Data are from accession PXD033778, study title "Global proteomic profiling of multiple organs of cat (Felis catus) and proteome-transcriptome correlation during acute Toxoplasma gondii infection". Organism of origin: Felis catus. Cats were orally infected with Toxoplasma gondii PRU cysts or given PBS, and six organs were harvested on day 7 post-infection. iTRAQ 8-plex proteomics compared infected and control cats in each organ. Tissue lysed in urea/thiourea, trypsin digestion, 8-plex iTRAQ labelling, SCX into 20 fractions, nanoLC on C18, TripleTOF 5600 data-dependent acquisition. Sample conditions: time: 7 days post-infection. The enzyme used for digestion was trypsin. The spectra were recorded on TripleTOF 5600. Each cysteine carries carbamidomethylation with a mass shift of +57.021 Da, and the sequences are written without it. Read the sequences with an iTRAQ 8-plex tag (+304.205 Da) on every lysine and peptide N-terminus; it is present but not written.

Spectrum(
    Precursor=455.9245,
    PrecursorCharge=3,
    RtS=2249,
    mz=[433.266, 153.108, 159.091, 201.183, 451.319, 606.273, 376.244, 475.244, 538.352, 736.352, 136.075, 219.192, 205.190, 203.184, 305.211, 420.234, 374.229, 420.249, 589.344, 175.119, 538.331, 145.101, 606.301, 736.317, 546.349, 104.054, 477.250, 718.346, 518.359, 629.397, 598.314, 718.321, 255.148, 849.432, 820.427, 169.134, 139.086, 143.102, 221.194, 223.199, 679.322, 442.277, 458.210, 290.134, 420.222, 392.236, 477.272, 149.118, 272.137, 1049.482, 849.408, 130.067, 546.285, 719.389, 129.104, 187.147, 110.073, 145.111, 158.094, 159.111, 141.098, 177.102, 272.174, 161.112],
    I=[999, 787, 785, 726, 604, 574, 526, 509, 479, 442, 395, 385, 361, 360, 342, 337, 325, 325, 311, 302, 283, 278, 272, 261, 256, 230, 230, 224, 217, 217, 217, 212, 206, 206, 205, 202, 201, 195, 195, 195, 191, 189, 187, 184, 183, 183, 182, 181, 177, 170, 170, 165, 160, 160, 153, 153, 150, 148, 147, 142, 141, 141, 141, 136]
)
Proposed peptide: AGLTLMWNR 0.99
PTMs: only the fixed ones
Calculated mass: 1364.7541 Da
Intensity explained: 30%
Bonds covered: 6 of 8
Protein's organism: Felis catus
Observed mass: 1364.752 Da
Assigned peaks: 433.266 b2 | 159.091 imm(W) | 606.273 y4 | 376.244 b1 | 475.244 y3 | 305.211 whole tag | 175.119 y1 | 546.349 b3 | 104.054 imm(M) | 518.359 a3 | 629.397 b4-H2O | 458.210 y3-NH3 | 272.137 y2-NH3 | 158.094 y1-NH3